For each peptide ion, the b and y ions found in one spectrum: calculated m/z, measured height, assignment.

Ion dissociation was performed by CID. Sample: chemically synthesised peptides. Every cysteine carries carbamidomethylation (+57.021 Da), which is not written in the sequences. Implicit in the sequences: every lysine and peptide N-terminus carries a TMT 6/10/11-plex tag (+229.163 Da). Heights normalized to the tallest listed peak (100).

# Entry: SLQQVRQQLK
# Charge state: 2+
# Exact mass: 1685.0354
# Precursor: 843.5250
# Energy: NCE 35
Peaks
317.202(32) "b1"
376.276(100) "y1"
430.286(32) "b2"
451.293(4) "y5^2"
471.290(7) "b6^2"
489.360(39) "y2"
500.827(5) "y6^2"
535.319(6) "b7^2"
558.345(49) "b3"
564.856(11) "y7^2"
599.349(54) "b8^2"
617.418(31) "y3"
628.885(18) "y8^2"
655.891(32) "b9^2"
685.427(26) "y9^2"
686.403(94) "b4"
745.477(55) "y4"
785.472(68) "b5"
901.578(61) "y5"
941.573(46) "b6"
1000.646(35) "y6"
1069.632(24) "b7"
1128.705(40) "y7"
1197.690(33) "b8"
1256.764(35) "y8"
1310.774(73) "b9"
1369.848(25) "y9"
END

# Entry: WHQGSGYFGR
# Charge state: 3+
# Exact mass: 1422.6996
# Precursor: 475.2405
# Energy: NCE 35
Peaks
175.119(6) "y1"
232.140(7) "y2"
271.640(1) "y4^2"
277.158(17) "b2^2"
300.150(1) "y5^2"
341.187(68) "b3^2"
343.666(3) "y6^2"
369.698(43) "b4^2"
379.209(27) "y3"
413.214(20) "b5^2"
416.250(8) "b1"
436.206(11) "y8^2"
441.725(10) "b6^2"
504.736(2) "y9^2"
523.256(8) "b7^2"
542.272(12) "y4"
553.308(100) "b2"
596.790(7) "b8^2"
599.294(24) "y5"
625.301(6) "b9^2"
681.367(1) "b3"
686.326(23) "y6"
738.388(1) "b4"
743.347(56) "y7"
871.406(5) "y8"
END

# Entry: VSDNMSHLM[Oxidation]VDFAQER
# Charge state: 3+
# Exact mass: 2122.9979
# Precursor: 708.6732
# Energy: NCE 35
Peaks
329.239(11) "b1"
432.220(11) "y3"
503.257(22) "y4"
531.298(67) "b3"
557.282(100) "b8^2"
562.774(11) "y9^2"
630.799(78) "b9^2"
631.303(83) "y10^2"
645.341(33) "b4"
650.326(100) "y5"
674.819(17) "y11^2"
680.334(50) "b10^2"
737.847(100) "b11^2"
740.340(11) "y12^2"
765.353(78) "y6"
776.381(39) "b5"
797.361(61) "y13^2"
811.381(28) "b12^2"
846.900(33) "b13^2"
863.413(100) "b6"
864.421(100) "y7"
898.391(11) "y15^2"
910.929(6) "b14^2"
975.450(39) "b15^2"
1000.472(22) "b7"
1011.456(78) "y8"
1124.541(39) "y9"
1260.591(11) "b9"
1261.599(11) "y10"
END

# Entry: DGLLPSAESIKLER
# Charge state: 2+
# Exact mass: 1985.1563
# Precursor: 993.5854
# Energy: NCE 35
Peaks
345.197(10) "b1"
402.219(15) "b2"
417.246(1) "y3"
515.303(42) "b3"
628.387(42) "b4"
679.896(11) "y10^2"
725.440(2) "b5"
736.438(6) "y11^2"
774.503(5) "y4"
785.466(2) "b11^2"
792.980(1) "y12^2"
812.472(4) "b6"
821.490(69) "y13^2"
842.008(3) "b12^2"
883.509(3) "b7"
887.588(3) "y5"
906.530(10) "b13^2"
974.620(19) "y6"
1012.551(7) "b8"
1099.583(2) "b9"
1103.662(5) "y7"
1174.699(7) "y8"
1212.667(2) "b10"
1261.731(5) "y9"
1358.784(100) "y10"
1471.868(16) "y11"
1569.925(1) "b11"
1584.952(1) "y12"
1641.974(13) "y13"
1683.009(1) "b12"
1812.052(5) "b13"
END

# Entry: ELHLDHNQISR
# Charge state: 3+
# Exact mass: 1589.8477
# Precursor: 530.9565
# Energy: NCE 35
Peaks
175.119(22) "y1"
262.151(6) "y2"
305.182(33) "b3^2"
359.213(17) "b1"
361.724(6) "b4^2"
375.235(17) "y3"
377.701(83) "y6^2"
419.237(100) "b5^2"
435.215(28) "y7^2"
472.297(33) "b2"
487.766(61) "b6^2"
491.757(50) "y8^2"
503.294(39) "y4"
544.788(17) "b7^2"
608.817(28) "b8^2"
609.356(56) "b3"
617.337(72) "y5"
665.359(6) "b9^2"
708.875(67) "b10^2"
722.440(17) "b4"
754.395(50) "y6"
837.467(44) "b5"
869.422(22) "y7"
END